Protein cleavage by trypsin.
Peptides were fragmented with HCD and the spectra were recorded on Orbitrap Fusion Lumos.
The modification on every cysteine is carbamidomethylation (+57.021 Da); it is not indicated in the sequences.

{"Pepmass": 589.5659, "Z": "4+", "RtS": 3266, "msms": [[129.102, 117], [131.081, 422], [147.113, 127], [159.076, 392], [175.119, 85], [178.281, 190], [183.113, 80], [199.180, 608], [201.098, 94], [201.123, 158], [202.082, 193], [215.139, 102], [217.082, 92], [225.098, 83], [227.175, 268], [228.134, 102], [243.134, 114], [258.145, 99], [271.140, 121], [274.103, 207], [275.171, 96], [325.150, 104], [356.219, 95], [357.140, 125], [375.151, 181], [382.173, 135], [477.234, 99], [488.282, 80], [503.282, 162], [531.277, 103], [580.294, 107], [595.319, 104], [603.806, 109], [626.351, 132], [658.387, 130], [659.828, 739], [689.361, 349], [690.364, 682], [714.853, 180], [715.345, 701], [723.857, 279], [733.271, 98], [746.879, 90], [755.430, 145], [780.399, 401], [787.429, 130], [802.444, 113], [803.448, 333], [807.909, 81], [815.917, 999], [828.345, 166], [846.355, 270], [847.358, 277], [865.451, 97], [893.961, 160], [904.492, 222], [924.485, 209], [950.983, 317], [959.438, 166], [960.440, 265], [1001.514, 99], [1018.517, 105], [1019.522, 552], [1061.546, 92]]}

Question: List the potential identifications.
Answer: LLEVNGVALQGAEHHEAVEALR
Confidence: 99%

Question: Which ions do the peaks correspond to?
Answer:
  175.119 y1+
  199.180 a2+
  215.139 internal-LE-CO
  227.175 b2+
  228.134 internal-GVA
  243.134 internal-LE
  271.140 internal-VNG
  356.219 b3+
  488.282 y4+
  531.277 y9++
  626.351 b6+
  658.387 y6+
  659.828 y12++
  714.853 y13-H2O++
  715.345 y13-NH3++
  723.857 y13++
  780.399 y14++
  787.429 y7+
  815.917 y15++
  865.451 y16++
  893.961 y17++
  924.485 y8+
  950.983 y18++
  1061.546 y9+

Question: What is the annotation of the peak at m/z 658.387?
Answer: m/z: 658.387 | Ion: y6+ | Description: the last 6 residues (AVEALR), charge 1+

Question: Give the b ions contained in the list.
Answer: b2, b3 and b6.

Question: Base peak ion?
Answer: The ion at m/z 815.917 is y15++, corresponding to the last 15 residues (ALQGAEHHEAVEALR), charge 2+.